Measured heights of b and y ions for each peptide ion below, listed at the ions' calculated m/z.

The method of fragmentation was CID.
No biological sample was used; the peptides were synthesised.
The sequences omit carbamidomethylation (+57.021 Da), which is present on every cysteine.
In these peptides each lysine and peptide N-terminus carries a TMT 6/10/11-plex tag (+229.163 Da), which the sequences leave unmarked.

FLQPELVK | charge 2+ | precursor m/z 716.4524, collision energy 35
• 376.276 -- 230 "y1"
• 377.239 -- 280 "b1"
• 475.344 -- 100 "y2"
• 490.323 -- 300 "b2"
• 588.428 -- 160 "y3"
• 618.381 -- 779 "b3"
• 814.524 -- 999 "y5"
• 844.477 -- 100 "b5"
• 942.582 -- 120 "y6"
• 957.561 -- 90 "b6"
• 1055.666 -- 180 "y7"
• 1056.629 -- 190 "b7"

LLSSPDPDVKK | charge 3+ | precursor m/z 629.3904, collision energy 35
• 343.254 -- 10 "b1"
• 416.805 -- 190 "y3²⁺"
• 456.338 -- 10 "b2"
• 522.845 -- 999 "y5²⁺"
• 543.370 -- 10 "b3"
• 715.916 -- 10 "y9²⁺"
• 772.458 -- 20 "y10²⁺"
• 842.482 -- 330 "b6"
• 1054.562 -- 30 "b8"

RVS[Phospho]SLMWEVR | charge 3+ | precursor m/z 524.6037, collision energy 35
• 175.119 -- 20 "y1"
• 274.187 -- 80 "y2"
• 417.221 -- 10 "y6²⁺"
• 426.731 -- 20 "b5²⁺"
• 492.251 -- 999 "b6²⁺"
• 585.291 -- 10 "b7²⁺"
• 589.309 -- 30 "y4"
• 649.812 -- 110 "b8²⁺"
• 699.346 -- 10 "b9²⁺"
• 720.350 -- 40 "y5"
• 920.466 -- 10 "y7"

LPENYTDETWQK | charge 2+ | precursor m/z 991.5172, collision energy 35
• 343.254 -- 380 "b1"
• 376.276 -- 200 "y1"
• 504.334 -- 210 "y2"
• 568.793 -- 10 "y7²⁺"
• 569.350 -- 120 "b3"
• 683.393 -- 120 "b4"
• 690.414 -- 210 "y3"
• 791.461 -- 270 "y4"
• 820.394 -- 280 "y11²⁺"
• 846.456 -- 120 "b5"
• 920.504 -- 649 "y5"
• 947.504 -- 50 "b6"
• 1035.531 -- 140 "y6"
• 1062.531 -- 529 "b7"
• 1136.578 -- 250 "y7"
• 1191.573 -- 160 "b8"
• 1292.621 -- 70 "b9"
• 1299.642 -- 130 "y8"
• 1413.685 -- 220 "y9"
• 1478.700 -- 40 "b10"
• 1542.727 -- 20 "y10"
• 1606.759 -- 120 "b11"
• 1639.780 -- 999 "y11"

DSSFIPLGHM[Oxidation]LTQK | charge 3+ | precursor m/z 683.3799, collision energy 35
• 376.276 -- 353 "y1"
• 501.784 -- 176 "y6²⁺"
• 504.334 -- 294 "y2"
• 530.295 -- 176 "y7²⁺"
• 592.319 -- 646 "b9²⁺"
• 605.382 -- 646 "y3"
• 635.363 -- 470 "y9²⁺"
• 665.837 -- 470 "b10²⁺"
• 666.330 -- 646 "b4"
• 718.466 -- 646 "y4"
• 722.379 -- 470 "b11²⁺"
• 765.439 -- 59 "y11²⁺"
• 772.903 -- 118 "b12²⁺"
• 779.414 -- 999 "b5"
• 836.932 -- 294 "b13²⁺"
• 852.471 -- 59 "y13²⁺"
• 865.501 -- 294 "y5"
• 989.551 -- 235 "b7"
• 1046.572 -- 353 "b8"

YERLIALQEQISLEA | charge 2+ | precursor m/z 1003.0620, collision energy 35
• 522.276 -- 30 "b2"
• 544.837 -- 10 "b7²⁺"
• 608.866 -- 30 "b8²⁺"
• 660.356 -- 30 "y6"
• 673.388 -- 110 "b9²⁺"
• 678.377 -- 20 "b3"
• 737.417 -- 430 "b10²⁺"
• 789.399 -- 20 "y7"
• 791.461 -- 30 "b4"
• 793.959 -- 350 "b11²⁺"
• 806.949 -- 20 "y14²⁺"
• 837.475 -- 370 "b12²⁺"
• 894.017 -- 300 "b13²⁺"
• 904.545 -- 120 "b5"
• 917.457 -- 20 "y8"
• 958.538 -- 999 "b14²⁺"
• 975.582 -- 140 "b6"
• 1088.667 -- 120 "b7"
• 1216.725 -- 60 "b8"
• 1345.768 -- 50 "b9"
• 1473.826 -- 40 "b10"
• 1483.848 -- 20 "y13"
• 1586.910 -- 30 "b11"
• 1673.942 -- 10 "b12"

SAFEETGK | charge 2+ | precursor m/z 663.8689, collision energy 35
• 317.202 -- 400 "b1"
• 376.276 -- 250 "y1"
• 388.239 -- 559 "b2"
• 433.297 -- 460 "y2"
• 505.771 -- 40 "y7²⁺"
• 534.345 -- 979 "y3"
• 535.308 -- 999 "b3"
• 792.430 -- 569 "y5"
• 793.393 -- 919 "b5"
• 894.441 -- 290 "b6"
• 939.498 -- 669 "y6"
• 951.462 -- 150 "b7"
• 1010.536 -- 460 "y7"

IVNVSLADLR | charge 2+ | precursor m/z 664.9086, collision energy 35
• 288.203 -- 789 "y2"
• 343.254 -- 80 "b1"
• 442.323 -- 60 "b2"
• 556.366 -- 50 "b3"
• 655.434 -- 100 "b4"
• 674.383 -- 20 "y6"
• 742.466 -- 40 "b5"
• 773.452 -- 20 "y7"
• 855.550 -- 40 "b6"
• 887.495 -- 50 "y8"
• 926.587 -- 50 "b7"
• 986.563 -- 100 "y9"
• 1041.614 -- 999 "b8"
• 1154.698 -- 30 "b9"

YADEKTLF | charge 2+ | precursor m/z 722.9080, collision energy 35
• 393.234 -- 160 "b1"
• 464.271 -- 110 "b2"
• 533.303 -- 220 "b5²⁺"
• 579.298 -- 999 "b3"
• 583.827 -- 470 "b6²⁺"
• 640.369 -- 869 "b7²⁺"
• 708.340 -- 170 "b4"
• 737.476 -- 180 "y4"
• 866.518 -- 839 "y5"
• 981.545 -- 160 "y6"
• 1052.583 -- 270 "y7"
• 1065.598 -- 10 "b5"